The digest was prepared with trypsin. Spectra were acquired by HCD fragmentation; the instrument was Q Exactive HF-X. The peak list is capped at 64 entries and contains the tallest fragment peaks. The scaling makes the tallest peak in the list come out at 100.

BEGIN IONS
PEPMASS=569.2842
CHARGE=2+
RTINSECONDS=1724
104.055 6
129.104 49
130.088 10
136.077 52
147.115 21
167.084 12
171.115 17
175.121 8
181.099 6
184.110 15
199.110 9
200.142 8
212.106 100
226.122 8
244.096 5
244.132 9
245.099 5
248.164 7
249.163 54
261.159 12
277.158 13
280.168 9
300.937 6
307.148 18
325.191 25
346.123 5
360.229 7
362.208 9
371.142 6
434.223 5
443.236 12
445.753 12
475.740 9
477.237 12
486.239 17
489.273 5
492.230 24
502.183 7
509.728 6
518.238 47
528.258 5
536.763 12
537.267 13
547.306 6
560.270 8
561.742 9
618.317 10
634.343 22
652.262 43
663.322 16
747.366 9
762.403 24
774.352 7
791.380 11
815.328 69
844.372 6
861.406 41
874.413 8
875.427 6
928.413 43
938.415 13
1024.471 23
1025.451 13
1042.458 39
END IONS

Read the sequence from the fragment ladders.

The uncharged mass of the precursor at m/z 569.2842 (2+) is 1136.554 Da.

y series, read from the C-terminus, beginning at water plus a proton (19.018):
y1 147.115: +128.097 = K
y2 261.159: +114.044 = N
y3 360.229: +99.070 = V
y4 489.273: +129.044 = E
y5 618.317: +129.044 = E
y6 747.366: +129.049 = E
y7 861.406: +114.040 = N
y8 1024.471: +163.065 = Y
Going from the last y ion to the whole peptide (MH+): 113.09 = L/I

The assignment is IYNEEEVNK, and calculation gives its mass as 1136.535 Da. Telling L from I takes more than these masses.

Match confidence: near certain, 99%
Identified fragments: y1-H2O at 129.104 | y1-NH3 at 130.088 | immonium Y at 136.077 | y1 at 147.115 | y2-NH3 at 244.132 | a2 at 249.163 | y2 at 261.159 | b2 at 277.158 | y3 at 360.229 | y4 at 489.273 | NEEE internal at 502.183 | y5 at 618.317 | y6 at 747.366 | y7-NH3 at 844.372 | y7 at 861.406 | y8 at 1024.471
Probably mixed in: TPM[+15.9949]QWDNTK [z=2] - b2 at 199.110 | y2 at 248.164 | y3 at 362.208 | y4 at 477.237 | y5 at 663.322 | y6 at 791.380 | y7 at 938.415